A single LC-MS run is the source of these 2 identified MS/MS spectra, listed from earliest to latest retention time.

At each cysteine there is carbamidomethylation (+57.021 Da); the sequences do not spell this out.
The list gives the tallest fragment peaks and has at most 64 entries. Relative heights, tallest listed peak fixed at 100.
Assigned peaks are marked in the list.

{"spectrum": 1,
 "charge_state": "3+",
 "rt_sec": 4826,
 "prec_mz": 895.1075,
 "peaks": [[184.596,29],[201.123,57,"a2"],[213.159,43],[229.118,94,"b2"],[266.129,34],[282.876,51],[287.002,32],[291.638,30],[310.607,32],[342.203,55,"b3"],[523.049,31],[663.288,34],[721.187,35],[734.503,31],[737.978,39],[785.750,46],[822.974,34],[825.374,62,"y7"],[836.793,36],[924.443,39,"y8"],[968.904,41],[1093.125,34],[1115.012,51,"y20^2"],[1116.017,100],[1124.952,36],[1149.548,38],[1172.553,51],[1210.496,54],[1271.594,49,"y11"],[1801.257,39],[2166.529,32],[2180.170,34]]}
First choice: VEIIANDQGNRTTPSYVAFTDSER [fairly high]
Monoisotopic mass: 2682.2885 Da
Precursor error: +4.5 ppm

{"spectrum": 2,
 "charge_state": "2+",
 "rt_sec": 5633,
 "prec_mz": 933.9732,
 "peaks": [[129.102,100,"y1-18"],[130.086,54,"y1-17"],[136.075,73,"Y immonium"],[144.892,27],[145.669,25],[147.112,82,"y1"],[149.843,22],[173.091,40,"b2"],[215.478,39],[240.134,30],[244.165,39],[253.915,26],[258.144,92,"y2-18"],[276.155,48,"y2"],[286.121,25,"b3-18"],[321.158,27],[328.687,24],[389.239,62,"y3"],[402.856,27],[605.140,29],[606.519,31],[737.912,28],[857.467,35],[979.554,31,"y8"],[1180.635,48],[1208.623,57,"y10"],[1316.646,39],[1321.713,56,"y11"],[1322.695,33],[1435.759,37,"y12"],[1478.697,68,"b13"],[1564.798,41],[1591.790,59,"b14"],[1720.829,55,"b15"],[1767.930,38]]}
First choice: ATMQNLNDRLASYLEK [high]
Monoisotopic mass: 1865.9305 Da
Precursor error: +0.7 ppm

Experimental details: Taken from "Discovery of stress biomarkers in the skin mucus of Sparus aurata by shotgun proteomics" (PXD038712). Organism of origin: Sparus aurata. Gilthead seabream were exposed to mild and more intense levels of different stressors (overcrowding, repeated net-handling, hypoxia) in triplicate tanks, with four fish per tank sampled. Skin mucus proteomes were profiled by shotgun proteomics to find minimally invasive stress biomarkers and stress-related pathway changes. Recorded for this sample: material: skin mucus; treatment: hypoxia. The peptides come from proteins digested with trypsin. Spectrometer: Q Exactive.